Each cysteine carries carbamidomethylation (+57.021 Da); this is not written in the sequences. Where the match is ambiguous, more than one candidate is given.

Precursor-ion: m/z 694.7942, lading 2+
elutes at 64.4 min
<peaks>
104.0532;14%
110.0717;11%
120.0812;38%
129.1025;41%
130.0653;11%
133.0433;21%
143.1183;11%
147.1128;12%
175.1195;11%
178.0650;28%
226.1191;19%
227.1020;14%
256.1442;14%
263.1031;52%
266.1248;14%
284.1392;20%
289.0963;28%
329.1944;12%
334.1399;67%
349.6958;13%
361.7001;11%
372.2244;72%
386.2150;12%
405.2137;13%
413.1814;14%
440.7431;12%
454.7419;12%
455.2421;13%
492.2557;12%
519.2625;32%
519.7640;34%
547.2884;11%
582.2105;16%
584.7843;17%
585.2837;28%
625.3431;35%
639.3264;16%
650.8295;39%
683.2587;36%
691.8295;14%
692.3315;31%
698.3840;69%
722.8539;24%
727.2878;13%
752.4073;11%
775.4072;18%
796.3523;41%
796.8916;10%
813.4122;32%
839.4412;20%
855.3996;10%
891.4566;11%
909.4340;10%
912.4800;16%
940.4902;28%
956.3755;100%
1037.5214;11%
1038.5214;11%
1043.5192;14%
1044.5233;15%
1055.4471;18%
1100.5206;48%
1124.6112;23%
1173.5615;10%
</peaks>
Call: FDAVCLTCCSR, 99%
Chemical formula: C55H89N17O19S3
Precursor error: +4.0 ppm
Matched intensity: 27%
Bond coverage: 7 of 10
Source protein: SUMO-activating enzyme subunit 1 (Sae1, Q9R1T2)
Organism: Mus musculus
Peak labels:
y1	175.1195
y4	582.2105
y5	683.2587
y6	796.3523
y7	956.3755
y8	1055.4471
b2	263.1031
b3	334.1399
immonium F	120.0812
immonium C(cam)	133.0433
Further peaks fit a co-eluting peptide: KRNPEPWEMVDPTQPQK [z=3] - y1 147.1128, y3 372.2244, b5 625.3431, y6 698.3840, y7 813.4122, y8 912.4800, b8 1037.5214, y9 1043.5192

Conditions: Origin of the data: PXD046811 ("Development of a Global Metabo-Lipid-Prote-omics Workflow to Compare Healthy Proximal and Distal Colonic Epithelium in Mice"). Species sampled: Mus musculus. Experimental condition: genotype: wild type; health: healthy. Peptides were produced with trypsin as the protease. Spectra were acquired by HCD fragmentation; the instrument was Q Exactive HF-X.